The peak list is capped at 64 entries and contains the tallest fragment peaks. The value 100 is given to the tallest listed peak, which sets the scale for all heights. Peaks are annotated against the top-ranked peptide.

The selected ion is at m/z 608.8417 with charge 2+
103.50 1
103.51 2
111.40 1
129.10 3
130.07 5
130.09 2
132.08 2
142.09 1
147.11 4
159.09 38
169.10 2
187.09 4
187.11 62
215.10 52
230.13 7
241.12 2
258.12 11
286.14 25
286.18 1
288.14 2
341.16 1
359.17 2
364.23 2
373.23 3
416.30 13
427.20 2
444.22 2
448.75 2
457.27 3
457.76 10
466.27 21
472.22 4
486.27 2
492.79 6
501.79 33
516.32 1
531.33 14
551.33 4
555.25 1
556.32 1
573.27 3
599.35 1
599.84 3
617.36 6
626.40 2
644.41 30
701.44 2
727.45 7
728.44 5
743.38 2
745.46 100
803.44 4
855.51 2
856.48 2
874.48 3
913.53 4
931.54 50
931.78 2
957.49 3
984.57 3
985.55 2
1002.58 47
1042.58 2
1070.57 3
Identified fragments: [(129.10, "y1-H2O"), (130.09, "y1-NH3"), (147.11, "y1"), (159.09, "immonium W"), (187.11, "a2"), (215.10, "b2"), (230.13, "internal AW-CO"), (258.12, "internal AW"), (286.14, "b3"), (288.14, "internal WT"), (341.16, "internal AWT-H2O"), (359.17, "internal AWT"), (364.23, "y6-H2O^2+"), (373.23, "y6^2+"), (416.30, "y3"), (444.22, "a4"), (457.27, "y7-H2O^2+"), (457.76, "y7-NH3^2+"), (466.27, "y7^2+"), (472.22, "b4"), (486.27, "internal TLDR"), (492.79, "y8-H2O^2+"), (501.79, "y8^2+"), (531.33, "y4"), (551.33, "y9^2+"), (573.27, "b5"), (599.84, "p-H2O^2+"), (626.40, "y5-H2O"), (644.41, "y5"), (727.45, "y6-H2O"), (728.44, "y6-NH3"), (745.46, "y6"), (913.53, "y7-H2O"), (931.54, "y7"), (957.49, "b8"), (984.57, "y8-H2O"), (985.55, "y8-NH3"), (1002.58, "y8"), (1042.58, "a9"), (1070.57, "b9")]
Peptide matches:
  DVAWTLDRLK, probability 0.99
Molecular formula: C55H89N15O16
Calculated monoisotopic mass: 1215.6612 Da
Precursor mass error: +6.3 ppm
Observed mass: 1215.669 Da
Stretches of unproven order: none

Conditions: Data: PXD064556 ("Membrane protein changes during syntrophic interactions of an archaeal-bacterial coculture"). The study's record names Nitratidesulfovibrio vulgaris str. Hildenborough and Methanococcus maripaludis S2. The sample: material: whole cells; medium: CCMA medium, anaerobic, 37 °C; time: stationary phase. Enzyme: trypsin. Instrument = Orbitrap Exploris 480; fragmentation = HCD.